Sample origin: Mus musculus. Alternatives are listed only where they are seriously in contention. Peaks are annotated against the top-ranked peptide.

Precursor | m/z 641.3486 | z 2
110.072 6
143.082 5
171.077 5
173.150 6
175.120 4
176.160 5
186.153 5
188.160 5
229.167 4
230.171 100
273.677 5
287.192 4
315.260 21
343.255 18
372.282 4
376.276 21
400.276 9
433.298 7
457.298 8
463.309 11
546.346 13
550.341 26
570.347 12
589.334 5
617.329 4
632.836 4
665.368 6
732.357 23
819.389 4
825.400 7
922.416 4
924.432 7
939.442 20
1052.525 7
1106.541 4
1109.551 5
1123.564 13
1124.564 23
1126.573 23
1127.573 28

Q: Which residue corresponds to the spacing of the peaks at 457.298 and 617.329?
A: The match is cysteine (C) with carbamidomethylation: gap 160.031, residue mass 160.031.

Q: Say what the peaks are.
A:
376.28: y1
463.31: y2
550.34: y3
665.37: y4
825.40: y5
939.44: y6
343.26: b1
457.30: b2
617.33: b3
732.36: b4
819.39: b5
922.42: y6-17
315.26: a1
589.33: a3
632.84: precursor-17^2
230.17: cleaved tag

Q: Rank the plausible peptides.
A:
- (+229.16)-INC(+57.02)N(+0.98)SSK(+229.16) - very high, 99%